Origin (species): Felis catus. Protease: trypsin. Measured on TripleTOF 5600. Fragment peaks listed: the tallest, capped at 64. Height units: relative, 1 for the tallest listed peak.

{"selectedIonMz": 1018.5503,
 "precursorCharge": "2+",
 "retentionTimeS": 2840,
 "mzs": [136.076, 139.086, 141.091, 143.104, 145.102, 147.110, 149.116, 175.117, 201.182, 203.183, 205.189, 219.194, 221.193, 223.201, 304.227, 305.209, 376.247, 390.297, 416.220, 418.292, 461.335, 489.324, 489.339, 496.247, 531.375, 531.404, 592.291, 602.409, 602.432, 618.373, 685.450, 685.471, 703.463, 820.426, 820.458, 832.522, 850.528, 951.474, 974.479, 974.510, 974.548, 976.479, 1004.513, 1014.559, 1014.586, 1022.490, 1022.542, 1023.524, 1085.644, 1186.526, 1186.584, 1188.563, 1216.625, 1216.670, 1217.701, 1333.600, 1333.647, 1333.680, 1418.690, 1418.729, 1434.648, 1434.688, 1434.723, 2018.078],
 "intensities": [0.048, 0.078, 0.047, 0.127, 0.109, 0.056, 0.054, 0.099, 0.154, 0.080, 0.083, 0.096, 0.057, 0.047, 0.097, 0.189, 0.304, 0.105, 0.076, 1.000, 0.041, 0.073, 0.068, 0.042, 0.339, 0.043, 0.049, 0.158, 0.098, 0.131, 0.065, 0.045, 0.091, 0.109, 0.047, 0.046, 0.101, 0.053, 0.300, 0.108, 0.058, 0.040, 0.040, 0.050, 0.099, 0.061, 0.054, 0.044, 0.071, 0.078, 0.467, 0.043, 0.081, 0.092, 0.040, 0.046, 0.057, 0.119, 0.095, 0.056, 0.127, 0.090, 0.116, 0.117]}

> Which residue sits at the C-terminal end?
R, arginine.

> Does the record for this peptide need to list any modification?
Yes, the peptide bears an iTRAQ 8-plex tag on the N-terminus.

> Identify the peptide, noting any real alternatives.
(+304.21)-LIATFPDTLTYSAYR - 99%

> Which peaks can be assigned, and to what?
418.292,b_1
1186.584,y_10
531.375,b_2
974.479,y_8
305.209,whole tag
602.409,b_3
390.297,a_1
850.528,b_5
175.117,y_1
703.463,b_4
1434.688,y_12
685.450,b_4-H2O
1333.647,y_11
136.076,immonium Y
832.522,b_5-H2O
496.247,y_4

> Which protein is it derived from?
Integrin subunit alpha 6 (ITGA6, A0ABI7ZUC6), residues 739 to 753.